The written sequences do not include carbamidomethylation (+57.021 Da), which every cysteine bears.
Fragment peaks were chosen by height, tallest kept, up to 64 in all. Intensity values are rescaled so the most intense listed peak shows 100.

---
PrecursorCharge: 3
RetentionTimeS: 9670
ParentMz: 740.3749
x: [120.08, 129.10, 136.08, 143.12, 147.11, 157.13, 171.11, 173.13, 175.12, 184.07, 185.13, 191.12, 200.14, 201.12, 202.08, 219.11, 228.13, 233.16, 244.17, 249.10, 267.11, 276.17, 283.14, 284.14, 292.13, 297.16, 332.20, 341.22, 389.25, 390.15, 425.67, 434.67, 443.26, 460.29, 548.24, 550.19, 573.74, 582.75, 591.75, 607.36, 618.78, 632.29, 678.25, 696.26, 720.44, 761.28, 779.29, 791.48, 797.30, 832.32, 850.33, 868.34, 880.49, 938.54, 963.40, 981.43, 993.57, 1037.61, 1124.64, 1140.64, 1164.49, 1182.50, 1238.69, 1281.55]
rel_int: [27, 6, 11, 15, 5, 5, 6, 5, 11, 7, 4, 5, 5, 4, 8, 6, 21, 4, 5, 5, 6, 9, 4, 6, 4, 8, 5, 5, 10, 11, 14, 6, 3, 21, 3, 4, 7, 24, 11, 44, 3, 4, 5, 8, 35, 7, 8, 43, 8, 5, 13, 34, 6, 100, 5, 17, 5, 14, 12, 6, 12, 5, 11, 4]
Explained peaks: 938.54 (y8+), 607.36 (y5+), 791.48 (y7+), 720.44 (y6+), 868.34 (b8+), 120.08 (immonium F), 582.75 (b11-H2O++), 460.29 (y4+), 228.13 (int. LN), 981.43 (b9+), 425.67 (b8-H2O++), 1037.61 (y9+), 850.33 (b8-H2O+), 1124.64 (y10+), 1164.49 (b11-H2O+), 591.75 (b11++), 175.12 (y1+), 1238.69 (y11+), 390.15 (b7-H2O++), 389.25 (y3+), 276.17 (y2+), 696.26 (b6+), 202.08 (int. NS), 779.29 (b7-H2O+), 797.30 (b7+), 184.07 (int. NS-H2O), 219.11 (int. FA), 267.11 (b2+), 434.67 (b8++), 1182.50 (b11+), 332.20 (int. FAL), 157.13 (int. AL-CO), 191.12 (int. FA-CO), 678.25 (b6-H2O+), 200.14 (int. LN-CO), 249.10 (b2-H2O+), 550.19 (b5-H2O+), 185.13 (int. AL), 632.29 (b12-H2O++), 548.24 (b10++), 443.26 (y4-NH3+)
Potential peptides:
  EHGDEQTALNSVFALFALTR: 0.99
Monoisotopic mass: 2218.1018 Da
Bond coverage: 15 of 19
Precursor neutral mass: 2218.103 Da
Order taken from the database: E1-H2, G3-Q6

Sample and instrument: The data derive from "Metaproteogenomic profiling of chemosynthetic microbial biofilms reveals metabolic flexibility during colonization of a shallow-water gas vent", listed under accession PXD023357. Experimental condition: organism: microbial mat metagenome (Epsilon- and Gammaproteobacteria); material: filamentous microbial biofilm; setting: shallow-water marine gas vent, about 3 m depth; extract: total protein, Laemmli buffer and urea, in-gel trypsin digest; method: label-free nanoLC-MS/MS, C18, Q Exactive HF, data-dependent acquisition. Protein cleavage by trypsin.